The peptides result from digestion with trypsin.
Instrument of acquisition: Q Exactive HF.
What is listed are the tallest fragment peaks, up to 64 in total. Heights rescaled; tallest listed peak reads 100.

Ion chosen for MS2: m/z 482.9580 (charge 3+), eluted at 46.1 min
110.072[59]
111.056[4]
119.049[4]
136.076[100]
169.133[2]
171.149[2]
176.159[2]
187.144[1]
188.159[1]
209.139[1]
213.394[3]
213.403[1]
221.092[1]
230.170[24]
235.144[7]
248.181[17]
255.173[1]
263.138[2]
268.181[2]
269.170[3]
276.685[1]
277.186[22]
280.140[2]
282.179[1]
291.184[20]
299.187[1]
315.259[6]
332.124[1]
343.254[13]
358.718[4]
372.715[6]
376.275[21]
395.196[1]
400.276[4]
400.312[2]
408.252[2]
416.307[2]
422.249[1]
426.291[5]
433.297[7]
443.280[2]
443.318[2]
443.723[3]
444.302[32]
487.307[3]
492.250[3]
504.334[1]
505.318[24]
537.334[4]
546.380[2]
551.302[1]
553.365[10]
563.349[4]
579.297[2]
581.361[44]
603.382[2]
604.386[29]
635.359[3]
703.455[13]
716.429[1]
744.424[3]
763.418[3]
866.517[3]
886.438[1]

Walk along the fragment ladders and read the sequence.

For precursor m/z 482.9580 and charge 3+: neutral mass 1445.852 Da.

Reading the y ions from the C-terminus, with water plus a proton (19.018) as the start:
y1 376.275: +357.257 = K(+229.16)
y2 505.318: +129.043 = E
y3 604.386: +99.068 = V
y4 703.455: +99.069 = V
y5 866.517: +163.062 = Y
Beyond the last y ion, up to the whole peptide (MH+): 580.34 = a gap that this step does not resolve

b series from the N-terminal end, starting value H+ (1.007):
b1 343.254: +342.247 = L/I with the terminal +229.16
b2 444.302: +101.048 = T
b3 581.361: +137.059 = H
b4 744.424: +163.063 = Y

The matched sequence, [TMT6plex]-ITHYVVEK[TMT6plex], has a theoretical mass of 1445.865 Da. The masses do not tell L from I, so that choice is not read from the ladders.

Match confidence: 0.99
Assigned peaks:
- Imm-H, 110.072
- Imm-Y, 136.076
- cleaved tag, 230.170
- internal YV-CO, 235.144
- internal YV, 263.138
- b(3)-H2O++, 282.179
- b(3)++, 291.184
- a(1), 315.259
- b(1), 343.254
- b(4)++, 372.715
- y(1), 376.275
- a(2), 416.307
- b(5)++, 422.249
- b(2)-H2O, 426.291
- b(2), 444.302
- y(2)-H2O, 487.307
- y(2), 505.318
- a(3), 553.365
- b(3)-H2O, 563.349
- b(3), 581.361
- y(3), 604.386
- y(4), 703.455
- a(4), 716.429
- b(4), 744.424
- y(5), 866.517